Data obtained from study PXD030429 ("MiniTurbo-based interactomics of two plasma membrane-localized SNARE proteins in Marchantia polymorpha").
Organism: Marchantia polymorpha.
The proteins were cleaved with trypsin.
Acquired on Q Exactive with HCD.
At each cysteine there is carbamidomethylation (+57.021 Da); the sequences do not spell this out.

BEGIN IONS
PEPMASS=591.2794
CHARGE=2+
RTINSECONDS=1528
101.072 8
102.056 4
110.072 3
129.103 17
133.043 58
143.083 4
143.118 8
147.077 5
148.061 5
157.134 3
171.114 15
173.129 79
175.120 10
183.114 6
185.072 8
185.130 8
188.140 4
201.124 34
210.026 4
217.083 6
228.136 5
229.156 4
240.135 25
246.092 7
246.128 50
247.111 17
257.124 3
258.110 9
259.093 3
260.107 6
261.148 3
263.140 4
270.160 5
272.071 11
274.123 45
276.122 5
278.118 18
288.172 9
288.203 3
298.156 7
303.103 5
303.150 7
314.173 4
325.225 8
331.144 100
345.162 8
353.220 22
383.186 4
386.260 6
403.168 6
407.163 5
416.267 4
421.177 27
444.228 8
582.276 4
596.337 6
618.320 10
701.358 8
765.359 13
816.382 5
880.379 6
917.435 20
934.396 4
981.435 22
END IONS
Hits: {"TVTDM[Oxidation]SDQLR": "high"}
Molecular formula: C46H80N14O20S | Precursor mass error: +4.1 ppm | Cleavages seen: 7 of 9 | Measured neutral mass: 1180.544 Da
Fragment ions:
101.07	immonium Q
173.13	a2
175.12	y1
183.11	b2-H2O
201.12	b2
288.20	y2
383.19	y6 2+
416.27	y3
582.28	precursor-H2O 2+
618.32	y5
701.36	y6-CH4SO
765.36	y6
816.38	y7-CH4SO
880.38	y7
917.44	y8-CH4SO
981.44	y8